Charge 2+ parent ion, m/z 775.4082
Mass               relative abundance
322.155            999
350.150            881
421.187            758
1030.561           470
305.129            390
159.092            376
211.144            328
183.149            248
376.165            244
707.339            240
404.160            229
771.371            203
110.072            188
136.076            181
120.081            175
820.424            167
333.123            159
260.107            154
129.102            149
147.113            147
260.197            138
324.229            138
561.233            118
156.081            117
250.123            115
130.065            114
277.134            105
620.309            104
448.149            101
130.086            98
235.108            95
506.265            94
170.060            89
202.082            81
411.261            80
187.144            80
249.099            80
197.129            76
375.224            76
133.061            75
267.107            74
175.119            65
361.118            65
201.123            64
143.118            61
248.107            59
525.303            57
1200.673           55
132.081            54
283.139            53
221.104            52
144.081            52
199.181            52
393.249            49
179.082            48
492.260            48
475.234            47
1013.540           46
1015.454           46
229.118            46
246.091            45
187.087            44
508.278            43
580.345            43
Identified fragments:
mz,ion
147.113,y1
260.197,y2
375.224,y3
506.265,y4
620.309,y5
707.339,y6
820.424,y7
1030.561,y9
1200.673,y11
350.150,b2
421.187,b3
129.102,y1-H2O
130.086,y1-NH3
1013.540,y9-NH3
322.155,a2
183.149,int. PI-CO
197.129,int. VP
201.123,int. IS
202.082,int. SN
211.144,int. PI
229.118,int. DL
235.108,int. YA
246.091,int. NM
324.229,int. PII
333.123,int. SNM
361.118,int. NMD
411.261,int. PIIS
448.149,int. SNMD
525.303,int. PIISN
136.076,imm Y
159.092,imm W
Top hit: WYAVPIISNMDLK
ID confidence: very high
Not ruled out: none close
Modified residues: none | Molecular formula: C73H112N16O19S | Calculated mass: 1548.8010 Da | Precursor mass error: +0.5 ppm | Explained intensity: 66% | Precursor neutral mass: 1548.802 Da

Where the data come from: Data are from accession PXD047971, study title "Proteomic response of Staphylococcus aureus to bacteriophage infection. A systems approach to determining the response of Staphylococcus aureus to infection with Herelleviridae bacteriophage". organism=Staphylococcus aureus. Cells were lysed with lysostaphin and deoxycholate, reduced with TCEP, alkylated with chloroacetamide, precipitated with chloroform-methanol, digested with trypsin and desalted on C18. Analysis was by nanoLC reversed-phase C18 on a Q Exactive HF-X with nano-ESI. Sample details: strain: SA191REV (sequence type 239); material: cells; medium: LB. The peptides come from proteins digested with trypsin.